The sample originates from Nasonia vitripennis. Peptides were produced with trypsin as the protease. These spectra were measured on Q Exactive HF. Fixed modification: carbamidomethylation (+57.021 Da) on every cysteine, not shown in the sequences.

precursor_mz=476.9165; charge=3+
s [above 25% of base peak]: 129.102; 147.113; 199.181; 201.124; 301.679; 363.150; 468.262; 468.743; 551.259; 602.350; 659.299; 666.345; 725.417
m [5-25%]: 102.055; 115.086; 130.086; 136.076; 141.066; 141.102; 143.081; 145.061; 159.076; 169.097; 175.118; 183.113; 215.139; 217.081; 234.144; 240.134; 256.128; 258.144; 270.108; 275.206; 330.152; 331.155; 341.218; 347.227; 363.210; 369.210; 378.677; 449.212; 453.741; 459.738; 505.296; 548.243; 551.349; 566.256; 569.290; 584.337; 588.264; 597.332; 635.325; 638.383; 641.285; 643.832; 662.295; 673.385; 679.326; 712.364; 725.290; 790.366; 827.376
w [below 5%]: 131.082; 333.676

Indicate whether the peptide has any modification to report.
No modification to report.

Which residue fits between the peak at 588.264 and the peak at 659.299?
A gap of 71.035 fits alanine (A), residue mass 71.037.

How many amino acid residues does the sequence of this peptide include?
Number of residues: 15.

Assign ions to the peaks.
102.06 immonium E, 129.10 y1-H2O, 130.09 y1-NH3, 145.06 b2, 147.11 y1, 201.12 y4-NH3 2+, 234.14 y2, 240.13 internal APA, 256.13 internal APS, 301.68 y6 2+, 330.15 b7 2+, 347.23 y3, 369.21 internal PSAL, 378.68 b8 2+, 505.30 y5, 584.34 y6-H2O, 588.26 b6, 602.35 y6, 641.29 b7-H2O, 659.30 b7, 673.39 y7

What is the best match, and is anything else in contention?
1. SGGEKEAPAPSALSK	99%

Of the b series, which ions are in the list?
b2, b6, b7 and b8.

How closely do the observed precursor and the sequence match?
Against the calculated m/z of 476.9158, the error is +1.4 ppm.

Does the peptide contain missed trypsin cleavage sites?
The missed-cleavage count is 1, with no cut after K5.

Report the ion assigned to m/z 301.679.
m/z 301.679: y6 2+, the last 6 residues (PSALSK), charge 2+.